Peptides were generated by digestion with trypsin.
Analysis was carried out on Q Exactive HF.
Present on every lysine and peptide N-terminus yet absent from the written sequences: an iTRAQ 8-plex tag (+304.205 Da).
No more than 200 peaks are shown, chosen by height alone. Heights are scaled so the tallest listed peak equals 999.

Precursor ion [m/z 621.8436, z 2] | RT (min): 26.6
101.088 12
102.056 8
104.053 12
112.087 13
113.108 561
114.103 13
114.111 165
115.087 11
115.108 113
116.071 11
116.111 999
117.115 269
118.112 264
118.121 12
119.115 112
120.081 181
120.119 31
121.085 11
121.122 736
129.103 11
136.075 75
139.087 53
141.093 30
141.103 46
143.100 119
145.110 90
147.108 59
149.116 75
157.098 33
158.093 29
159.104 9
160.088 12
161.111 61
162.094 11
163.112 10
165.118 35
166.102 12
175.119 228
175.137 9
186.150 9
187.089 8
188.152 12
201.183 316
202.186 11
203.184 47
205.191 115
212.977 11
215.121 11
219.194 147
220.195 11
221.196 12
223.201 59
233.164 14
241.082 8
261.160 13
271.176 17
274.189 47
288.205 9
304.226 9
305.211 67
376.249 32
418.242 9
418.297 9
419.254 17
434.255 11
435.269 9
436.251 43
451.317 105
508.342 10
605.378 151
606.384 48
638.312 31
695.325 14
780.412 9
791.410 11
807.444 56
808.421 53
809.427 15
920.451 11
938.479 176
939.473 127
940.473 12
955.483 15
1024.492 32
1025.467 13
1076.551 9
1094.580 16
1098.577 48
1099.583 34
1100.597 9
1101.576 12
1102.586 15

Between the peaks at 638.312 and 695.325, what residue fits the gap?
The interval measures 57.013 and matches glycine (G), residue mass 57.021.

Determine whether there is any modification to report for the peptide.
Negative.

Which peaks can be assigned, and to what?
M immonium at 104.053; R-17 immonium at 112.087; reporter at 113.108; reporter at 114.103; reporter at 114.111; reporter at 115.108; reporter at 116.111; reporter at 117.115; reporter at 118.112; reporter at 118.121; reporter at 119.115; reporter at 120.119; reporter at 121.122; y1-17 at 158.093; y1 at 175.119; y2-17 at 271.176; y2 at 288.205; intact tag at 305.211; y3-17 at 418.242; y3 at 435.269; b1 at 436.251; y5 at 605.378; y5 iso1 at 606.384; b3 at 638.312; b4 at 695.325; y7 at 807.444; b5 at 808.421; b5 iso1 at 809.427; b6 at 955.483

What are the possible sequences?
1) MSDGLFLR [0.99]

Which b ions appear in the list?
b1, b3, b4, b5 and b6.

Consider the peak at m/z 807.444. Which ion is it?
The peak at m/z 807.444 comes from y7, that is, the last 7 residues (SDGLFLR), charge 1+.

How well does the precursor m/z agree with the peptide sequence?
Calculation gives m/z 621.8445, hence an error of -1.5 ppm.

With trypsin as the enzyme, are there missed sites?
No, none.